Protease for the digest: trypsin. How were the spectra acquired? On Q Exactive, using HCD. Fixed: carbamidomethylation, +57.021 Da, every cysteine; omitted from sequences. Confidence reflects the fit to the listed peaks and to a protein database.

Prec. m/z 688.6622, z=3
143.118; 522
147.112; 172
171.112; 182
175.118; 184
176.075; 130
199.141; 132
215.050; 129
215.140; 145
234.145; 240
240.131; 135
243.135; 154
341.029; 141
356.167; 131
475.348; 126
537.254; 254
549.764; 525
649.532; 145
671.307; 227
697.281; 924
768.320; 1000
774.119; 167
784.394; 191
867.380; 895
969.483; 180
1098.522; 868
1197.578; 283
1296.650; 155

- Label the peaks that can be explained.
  {"int. VA-28": 143.118, "y(1)": 147.112, "int. VA": 171.112, "y(2)": 234.145, "y(5)": 537.254, "b(10)^2": 549.764, "b(6)": 671.307, "y(6)": 697.281, "y(7)": 768.320, "b(7)": 784.394, "y(8)": 867.380, "b(9)": 969.483, "b(10)": 1098.522, "b(11)": 1197.578, "b(12)": 1296.650}

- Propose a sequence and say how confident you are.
  1) VSEFHAINAEVVACSTDSK - very strong, 99%